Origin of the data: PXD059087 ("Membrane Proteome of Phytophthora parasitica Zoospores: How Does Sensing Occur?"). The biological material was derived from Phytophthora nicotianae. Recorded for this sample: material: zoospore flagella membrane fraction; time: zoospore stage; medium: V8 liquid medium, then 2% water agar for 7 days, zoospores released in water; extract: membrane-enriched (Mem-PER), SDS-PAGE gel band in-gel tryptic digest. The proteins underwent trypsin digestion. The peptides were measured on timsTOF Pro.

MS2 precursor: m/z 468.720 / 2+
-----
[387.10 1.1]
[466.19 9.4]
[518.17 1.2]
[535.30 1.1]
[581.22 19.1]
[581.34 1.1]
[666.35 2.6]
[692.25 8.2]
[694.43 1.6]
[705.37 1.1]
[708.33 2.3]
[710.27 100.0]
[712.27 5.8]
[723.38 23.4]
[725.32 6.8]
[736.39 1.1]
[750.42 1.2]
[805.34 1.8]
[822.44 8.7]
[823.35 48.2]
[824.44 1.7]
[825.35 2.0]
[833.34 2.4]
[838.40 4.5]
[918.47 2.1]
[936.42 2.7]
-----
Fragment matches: 466.19 y3; 581.22 y4; 692.25 y5-H2O; 710.27 y5; 805.34 y6-H2O; 823.35 y6; 936.42 parent
Peptide matches:
  LLEDC[+57.0215]MR: near certain
Modifications: carbamidomethylation on C5; Backbone bonds with an ion: 4 of 6; Source protein: Proteasome subunit beta (AM587_10010161, W2MSG2); Protein positions: 174-180; Taxon: Phytophthora nicotianae; Precursor neutral mass: 935.425 Da; Order taken from the database: C5-R7